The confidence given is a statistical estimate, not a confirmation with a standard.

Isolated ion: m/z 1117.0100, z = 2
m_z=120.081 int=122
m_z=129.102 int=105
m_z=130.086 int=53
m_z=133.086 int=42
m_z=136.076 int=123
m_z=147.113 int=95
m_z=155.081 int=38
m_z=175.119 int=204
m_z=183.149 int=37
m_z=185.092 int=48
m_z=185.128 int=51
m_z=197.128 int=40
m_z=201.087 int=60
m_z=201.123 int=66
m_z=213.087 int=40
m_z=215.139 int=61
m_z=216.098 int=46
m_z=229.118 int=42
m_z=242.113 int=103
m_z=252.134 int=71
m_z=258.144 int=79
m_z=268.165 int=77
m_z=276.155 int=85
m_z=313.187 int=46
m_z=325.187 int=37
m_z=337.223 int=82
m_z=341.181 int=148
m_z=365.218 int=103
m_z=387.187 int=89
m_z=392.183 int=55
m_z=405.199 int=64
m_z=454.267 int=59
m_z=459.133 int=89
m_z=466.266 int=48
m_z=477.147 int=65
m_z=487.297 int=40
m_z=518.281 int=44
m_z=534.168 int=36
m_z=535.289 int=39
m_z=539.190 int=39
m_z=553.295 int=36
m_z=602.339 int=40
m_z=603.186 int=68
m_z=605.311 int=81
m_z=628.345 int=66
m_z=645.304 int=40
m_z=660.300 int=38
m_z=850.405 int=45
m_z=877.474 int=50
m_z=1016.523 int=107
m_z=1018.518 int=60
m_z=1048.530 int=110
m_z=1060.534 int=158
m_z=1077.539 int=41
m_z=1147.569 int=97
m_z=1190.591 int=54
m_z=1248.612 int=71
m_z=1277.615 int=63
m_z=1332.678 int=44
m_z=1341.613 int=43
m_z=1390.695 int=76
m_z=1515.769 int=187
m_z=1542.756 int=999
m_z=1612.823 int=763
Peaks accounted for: 147.11 -> y1 +K; 276.16 -> y2 +E; 405.20 -> y3 +E; 518.28 -> y4 +I; 605.31 -> y5 +S; 1060.53 -> y9; 1147.57 -> y10 +S; 1248.61 -> y11 +T; 1515.77 -> y14 +PGL; 1612.82 -> y15 +P; 477.15 -> b4; 534.17 -> b5 +G; 129.10 -> y1-H2O; 130.09 -> y1-NH3; 258.14 -> y2-H2O; 387.19 -> y3-H2O; 459.13 -> b4-H2O; 603.19 -> b6-H2O; 242.11 -> int. GSP; 252.13 -> int. PPG; 268.17 -> int. PGL; 325.19 -> int. PLN; 365.22 -> int. PPGL; 466.27 -> int. PPGLT; 553.30 -> int. PPGLTS
Interpretation: (pyro)-QMSM(ox)GSPPGLTSPLNMSIEEK, probability 70%; (pyro)-QM(ox)SMGSPPGLTSPLNMSIEEK, probability 30%
Positional isomers that this scan does not fully resolve.
Measured neutral mass: 2232.005 Da

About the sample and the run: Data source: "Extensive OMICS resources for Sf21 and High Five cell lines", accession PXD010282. Species listed for the study: Spodoptera frugiperda and Trichoplusia ni. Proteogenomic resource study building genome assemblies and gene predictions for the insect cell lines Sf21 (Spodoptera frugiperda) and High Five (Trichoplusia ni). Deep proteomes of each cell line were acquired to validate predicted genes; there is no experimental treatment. Sample details: strain: Sf21; material: cells; extract: tryptic peptides, high pH reversed-phase prefractionated; method: MaxQuant Andromeda peak list, HCD FTMS. Peptides were produced with trypsin as the protease. These are deconvoluted peaks, so an ion of higher charge, the precursor included, can appear at its 1+ m/z.